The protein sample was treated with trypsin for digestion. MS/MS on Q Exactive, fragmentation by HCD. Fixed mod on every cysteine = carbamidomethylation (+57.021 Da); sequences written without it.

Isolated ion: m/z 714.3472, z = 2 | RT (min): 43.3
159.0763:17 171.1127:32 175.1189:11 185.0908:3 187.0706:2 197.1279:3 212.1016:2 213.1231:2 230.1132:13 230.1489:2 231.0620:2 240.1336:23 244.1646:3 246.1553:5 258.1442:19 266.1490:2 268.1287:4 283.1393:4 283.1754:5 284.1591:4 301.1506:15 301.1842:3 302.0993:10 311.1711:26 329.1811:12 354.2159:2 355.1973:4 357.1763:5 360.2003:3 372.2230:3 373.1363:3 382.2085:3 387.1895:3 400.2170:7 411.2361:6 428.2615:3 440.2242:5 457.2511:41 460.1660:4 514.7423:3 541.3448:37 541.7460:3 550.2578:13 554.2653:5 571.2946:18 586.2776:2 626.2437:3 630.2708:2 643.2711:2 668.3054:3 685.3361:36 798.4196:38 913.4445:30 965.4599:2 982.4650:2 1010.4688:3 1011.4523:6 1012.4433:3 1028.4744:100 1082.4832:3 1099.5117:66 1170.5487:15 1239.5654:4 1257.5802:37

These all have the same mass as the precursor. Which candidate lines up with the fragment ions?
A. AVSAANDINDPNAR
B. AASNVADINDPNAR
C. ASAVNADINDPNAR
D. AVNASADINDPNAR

A = AVSAANDINDPNAR.

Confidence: 90%
Not ruled out: AVSAANDIDNPNAR (5%)
Labelled peaks under the best match: y1 = 175.12; y2 = 246.16; y3 = 360.20; y4 = 457.25; y9 = 1028.47; y9 2+ = 514.74; y10 = 1099.51; y10 2+ = 550.26; y11 = 1170.55; y12 = 1257.58; b2 = 171.11; b3 = 258.14; b4 = 329.18; b5 = 400.22; y4-NH3 = 440.22; y5-H2O = 554.27; y6-H2O = 668.31; y9-H2O = 1010.47; y9-NH3 = 1011.45; y10-NH3 = 1082.48; y10-NH3 2+ = 541.75; y12-H2O = 1239.57; b3-H2O = 240.13; b4-H2O = 311.17; b5-H2O = 382.21; a3 = 230.15; a4 = 301.18; a5 = 372.22; internal SA = 159.08; internal PN = 212.10; internal SAA = 230.11; internal PNA = 283.14